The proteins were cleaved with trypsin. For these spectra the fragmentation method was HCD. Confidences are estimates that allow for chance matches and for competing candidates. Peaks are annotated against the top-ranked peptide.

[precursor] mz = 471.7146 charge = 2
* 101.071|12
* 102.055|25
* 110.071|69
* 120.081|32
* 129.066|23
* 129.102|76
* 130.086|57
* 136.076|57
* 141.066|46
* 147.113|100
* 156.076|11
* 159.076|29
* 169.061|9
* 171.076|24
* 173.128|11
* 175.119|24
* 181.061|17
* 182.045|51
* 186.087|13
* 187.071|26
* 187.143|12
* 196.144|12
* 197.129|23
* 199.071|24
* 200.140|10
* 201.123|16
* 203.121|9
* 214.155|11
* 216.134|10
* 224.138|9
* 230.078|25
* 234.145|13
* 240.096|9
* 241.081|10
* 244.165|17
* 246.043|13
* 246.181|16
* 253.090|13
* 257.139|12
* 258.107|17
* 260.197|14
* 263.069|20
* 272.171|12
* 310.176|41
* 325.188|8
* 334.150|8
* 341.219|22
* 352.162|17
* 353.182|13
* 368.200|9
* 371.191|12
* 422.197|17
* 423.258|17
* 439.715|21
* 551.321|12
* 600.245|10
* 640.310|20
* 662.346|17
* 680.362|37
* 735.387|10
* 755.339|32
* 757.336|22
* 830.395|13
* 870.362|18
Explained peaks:
* 147.113 = y1 +K
* 310.176 = y2 +Y
* 423.258 = y3 +L
* 551.321 = y4 +Q
* 680.362 = y5 +E
* 263.069 = b2 +DM[Oxidation]
* 129.102 = y1-H2O
* 130.086 = y1-NH3
* 662.346 = y5-H2O
* 199.071 = b2-CH4SO
* 439.715 = prec-CH4SO++
* 353.182 = internal-EQL-H2O
* 371.191 = internal-EQL
* 101.071 = immonium Q
* 102.055 = immonium E
* 136.076 = immonium Y
Candidates:
1) DM[Oxidation]EQLYK | good
Modified residues: oxidation on M2 | Chemical formula: C40H63N9O15S | Monoisotopic mass: 941.4164 Da | Matched intensity: 38% | Bond coverage: 5 of 6 | Measured neutral mass: 941.415 Da